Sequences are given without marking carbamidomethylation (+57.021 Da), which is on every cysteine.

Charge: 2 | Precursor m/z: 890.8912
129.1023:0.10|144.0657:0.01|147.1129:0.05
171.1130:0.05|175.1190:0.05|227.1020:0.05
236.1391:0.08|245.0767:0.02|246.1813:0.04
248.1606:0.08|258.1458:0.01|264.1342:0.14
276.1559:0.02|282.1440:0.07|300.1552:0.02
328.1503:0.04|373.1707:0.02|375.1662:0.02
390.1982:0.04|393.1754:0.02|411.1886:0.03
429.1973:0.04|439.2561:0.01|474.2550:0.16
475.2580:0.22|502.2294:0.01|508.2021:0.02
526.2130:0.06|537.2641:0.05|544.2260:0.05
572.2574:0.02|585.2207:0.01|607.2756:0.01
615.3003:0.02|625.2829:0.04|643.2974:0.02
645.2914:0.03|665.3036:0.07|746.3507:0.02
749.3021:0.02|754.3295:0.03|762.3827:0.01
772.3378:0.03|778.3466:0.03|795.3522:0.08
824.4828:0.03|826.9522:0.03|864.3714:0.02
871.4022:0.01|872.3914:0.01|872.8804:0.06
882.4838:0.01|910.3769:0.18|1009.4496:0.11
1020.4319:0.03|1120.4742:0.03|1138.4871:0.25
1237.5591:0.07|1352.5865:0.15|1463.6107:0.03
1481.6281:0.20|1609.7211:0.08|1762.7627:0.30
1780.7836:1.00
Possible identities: {"[Acetyl]-EKEDVEVDEEFNEK": "strong, 90%"}
Modifications: acetylation on the N-terminus
Chemical formula: C75H113N17O33
Precursor error: -0.5 ppm
Bond coverage: 12 of 13
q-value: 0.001
Neutral mass: 1779.768 Da
Peak identities:
129.10 y1-H2O
144.07 a1
147.11 y1
258.15 y2-H2O
276.16 y2
282.14 b2-H2O
300.16 b2
373.17 y3-NH3
390.20 y3
411.19 b3-H2O
429.20 b3
526.21 b4-H2O
537.26 y4
544.23 b4
615.30 a5
625.28 b5-H2O
643.30 b5
754.33 b6-H2O
772.34 b6
795.35 y6
871.40 b7
910.38 y7
1009.45 y8
1120.47 y9-H2O
1138.49 y9
1237.56 y10
1352.59 y11
1463.61 y12-H2O
1481.63 y12
1609.72 y13
1780.78 precursor

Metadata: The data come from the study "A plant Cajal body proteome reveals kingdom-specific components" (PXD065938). The biological material was derived from Nicotiana benthamiana. Conditions of this sample: material: leaf nuclear fractions and isolated Cajal bodies; extract: fluorescence-activated sorted nuclei and particles, crosslink reversed; method: label-free, Orbitrap Exploris 480, top20 HCD; pooled peak list. The peptides come from proteins digested with trypsin. Peaks come from MaxQuant's processed lists, in which most multiply charged fragments are given as 1+.